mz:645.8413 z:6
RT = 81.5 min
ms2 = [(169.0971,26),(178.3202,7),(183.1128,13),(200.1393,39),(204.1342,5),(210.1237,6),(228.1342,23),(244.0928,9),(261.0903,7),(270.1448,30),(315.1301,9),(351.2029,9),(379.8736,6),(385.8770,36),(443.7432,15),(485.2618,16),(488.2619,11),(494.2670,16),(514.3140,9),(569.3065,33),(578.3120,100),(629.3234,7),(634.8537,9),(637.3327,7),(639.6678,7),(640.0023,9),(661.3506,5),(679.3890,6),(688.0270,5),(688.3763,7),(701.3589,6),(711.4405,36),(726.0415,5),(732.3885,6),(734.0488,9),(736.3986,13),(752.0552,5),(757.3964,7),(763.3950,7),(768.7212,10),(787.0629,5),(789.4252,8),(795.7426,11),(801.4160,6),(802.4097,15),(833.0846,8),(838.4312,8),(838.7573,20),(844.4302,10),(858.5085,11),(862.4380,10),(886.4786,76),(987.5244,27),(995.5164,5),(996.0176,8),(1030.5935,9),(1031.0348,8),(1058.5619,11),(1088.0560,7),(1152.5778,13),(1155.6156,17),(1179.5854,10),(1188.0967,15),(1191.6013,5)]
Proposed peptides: {"QVPNAGHHHLLVDQKVESLNANEAIPATPTSIHFGK": "90%"}
Modifications: none; Calculated mass: 3868.9973 Da; Share of listed intensity explained: 63%; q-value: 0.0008; Measured neutral mass: 3869.004 Da
Assignments: y(2) +GK at 204.1342; y(3) +F at 351.2029; y(4) +H at 488.2619; y(6) +SI at 688.3763; y(7) +T at 789.4252; y(8) +P at 886.4786; y(8)++ at 443.7432; y(9) +T at 987.5244; y(9)++ at 494.2670; y(10) +A at 1058.5619; y(11) +P at 1155.6156; y(11)++ at 578.3120; y(11)+++ at 385.8770; y(12)++ +I at 634.8537; b(2) +QV at 228.1342; b(18)++ at 995.5164; b(21)+++ +LNA at 763.3950; b(22)+++ +N at 801.4160; b(23)+++ +E at 844.4302; y(9)-H2O++ at 485.2618; y(11)-H2O++ at 569.3065; b(2)-H2O at 210.1237; b(13)-NH3++ at 701.3589; a(2) at 200.1393; int. PA at 169.0971; int. DQ at 244.0928; int. PAT at 270.1448; int. ANE at 315.1301; b(18)++ isotope at 996.0176

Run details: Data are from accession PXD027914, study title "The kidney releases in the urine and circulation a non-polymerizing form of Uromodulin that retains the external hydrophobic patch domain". The sample: organism: Homo sapiens; method: Orbitrap Fusion Lumos, trypsin digest, EThcD. Protein cleavage by trypsin. Fragmentation | HCD.